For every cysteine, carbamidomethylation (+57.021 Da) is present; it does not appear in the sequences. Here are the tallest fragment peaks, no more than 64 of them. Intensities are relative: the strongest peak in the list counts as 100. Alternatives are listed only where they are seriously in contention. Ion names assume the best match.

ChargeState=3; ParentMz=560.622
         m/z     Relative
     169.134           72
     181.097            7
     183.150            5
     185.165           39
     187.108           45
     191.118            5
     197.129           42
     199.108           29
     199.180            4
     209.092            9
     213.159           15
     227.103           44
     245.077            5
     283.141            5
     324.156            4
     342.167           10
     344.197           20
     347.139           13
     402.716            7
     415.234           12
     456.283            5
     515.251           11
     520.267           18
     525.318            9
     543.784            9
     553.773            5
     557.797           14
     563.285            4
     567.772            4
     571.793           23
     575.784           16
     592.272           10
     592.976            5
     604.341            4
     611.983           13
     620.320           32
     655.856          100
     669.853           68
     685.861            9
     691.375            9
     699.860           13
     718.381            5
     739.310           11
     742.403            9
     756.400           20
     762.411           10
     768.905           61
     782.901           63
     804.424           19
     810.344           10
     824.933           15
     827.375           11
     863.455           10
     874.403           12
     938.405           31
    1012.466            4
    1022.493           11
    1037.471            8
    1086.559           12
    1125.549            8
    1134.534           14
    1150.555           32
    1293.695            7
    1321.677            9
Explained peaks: a2 at 185.165 | y2 at 187.108 | b2 at 213.159 | internal-PVF at 344.197 | internal-QM(ox)A at 347.139 | b7 2+ at 402.716 | y4-H2O at 415.234 | b4 at 456.283 | b10 2+ at 575.784 | b14 2+ at 782.901 | b7 at 804.424 | b9 at 1022.493 | b10-CH4SO at 1086.559 | b10 at 1150.555
Sequence: LVKDGYQM(ox)AQPVFAP, confident, 99%
Modified residues: oxidation on M8
Share of listed intensity explained: 27%
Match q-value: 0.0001
Protein match: Macrophage colony-stimulating factor 1 receptor (Csf1r, P09581)
Taxon: Mus musculus

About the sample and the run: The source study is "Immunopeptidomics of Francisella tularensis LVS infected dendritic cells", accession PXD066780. These are peptides measured without any protease digest. MS instrument: Q Exactive.